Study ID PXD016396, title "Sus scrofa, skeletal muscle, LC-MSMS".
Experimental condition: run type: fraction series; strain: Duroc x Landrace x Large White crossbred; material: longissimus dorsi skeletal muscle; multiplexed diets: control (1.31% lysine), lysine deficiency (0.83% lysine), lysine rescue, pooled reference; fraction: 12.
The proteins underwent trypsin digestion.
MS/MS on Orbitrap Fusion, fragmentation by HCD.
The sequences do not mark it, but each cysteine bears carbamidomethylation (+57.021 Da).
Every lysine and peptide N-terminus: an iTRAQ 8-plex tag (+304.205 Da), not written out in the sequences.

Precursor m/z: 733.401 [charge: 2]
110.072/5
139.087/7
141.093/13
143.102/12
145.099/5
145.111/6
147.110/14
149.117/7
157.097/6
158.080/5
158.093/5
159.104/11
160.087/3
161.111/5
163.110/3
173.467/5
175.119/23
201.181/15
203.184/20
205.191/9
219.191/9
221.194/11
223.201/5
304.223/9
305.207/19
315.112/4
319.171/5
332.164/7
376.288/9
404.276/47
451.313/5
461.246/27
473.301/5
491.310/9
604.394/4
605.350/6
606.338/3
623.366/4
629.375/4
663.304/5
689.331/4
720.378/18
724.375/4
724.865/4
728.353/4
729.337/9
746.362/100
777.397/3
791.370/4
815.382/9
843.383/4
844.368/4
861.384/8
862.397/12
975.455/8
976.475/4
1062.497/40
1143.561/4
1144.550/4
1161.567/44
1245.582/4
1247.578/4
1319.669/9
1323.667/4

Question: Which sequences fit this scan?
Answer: VSLAQSDSQAR - 99%

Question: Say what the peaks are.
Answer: 175.119 [y1] | 461.246 [y4] | 663.304 [y6] | 791.370 [y7] | 862.397 [y8] | 1062.497 [y10] | 404.276 [b1] | 491.310 [b2] | 604.394 [b3] | 158.093 [y1-NH3] | 473.301 [b2-H2O] | 376.288 [a1]

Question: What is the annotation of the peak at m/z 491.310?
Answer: m/z 491.310 represents b2, namely the first 2 residues (VS), charge 1+.

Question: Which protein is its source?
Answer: Starch-binding domain-containing protein 1 (STBD1, A0A8D1BG41), residues 337 to 347 (not unique: other genes encoding it, 12).

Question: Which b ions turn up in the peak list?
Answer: b1, b2 and b3.

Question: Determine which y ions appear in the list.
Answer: y1, y4, y6, y7, y8 and y10.